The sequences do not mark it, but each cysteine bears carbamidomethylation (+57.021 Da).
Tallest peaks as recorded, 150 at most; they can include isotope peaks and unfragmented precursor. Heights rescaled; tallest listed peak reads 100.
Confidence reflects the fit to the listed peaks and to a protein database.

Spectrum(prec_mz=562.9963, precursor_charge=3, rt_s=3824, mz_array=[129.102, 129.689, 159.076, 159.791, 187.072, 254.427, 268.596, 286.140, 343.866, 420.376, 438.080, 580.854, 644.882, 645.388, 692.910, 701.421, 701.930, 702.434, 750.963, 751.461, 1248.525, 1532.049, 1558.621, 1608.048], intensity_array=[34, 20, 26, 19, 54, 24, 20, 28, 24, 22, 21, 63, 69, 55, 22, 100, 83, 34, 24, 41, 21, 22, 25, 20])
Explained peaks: 580.85 [y(11)++]; 644.88 [y(12)++]; 701.42 [y(13)++]; 750.96 [y(14)++]; 187.07 [b(2)+]; 286.14 [b(3)+]; 692.91 [y(13)-NH3++]; 159.08 [a(2)+]; 645.39 [y(12)++ isotope]; 751.46 [y(14)++ isotope]
What it could be: {"DAVLQAHVLRGPRALA": "strong, 90%"}
Molecular formula: C74H127N25O20; Calculated monoisotopic mass: 1685.9689 Da; Precursor error: -1.1 ppm; Bonds covered: 4 of 15; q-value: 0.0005; From protein: Telomerase-binding protein EST1A isoform X1 (LOC113506987, A0A7E5WZL5); Location: 835-850; Species: Trichoplusia ni; Measured neutral mass: 1685.967 Da; Residues the ladder does not order: D1-A2, A6-A16

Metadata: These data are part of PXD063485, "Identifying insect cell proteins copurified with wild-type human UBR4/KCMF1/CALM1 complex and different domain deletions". The biological source of the sample is Trichoplusia ni. Recorded for this sample: strain: High Five cells; material: purified recombinant human UBR4/KCMF1/CALM1 complex with copurified insect proteins; extract: HisTrap affinity and size-exclusion purification. Enzyme: Asp-N. MS instrument: Orbitrap Exploris 480 | fragmentation: HCD.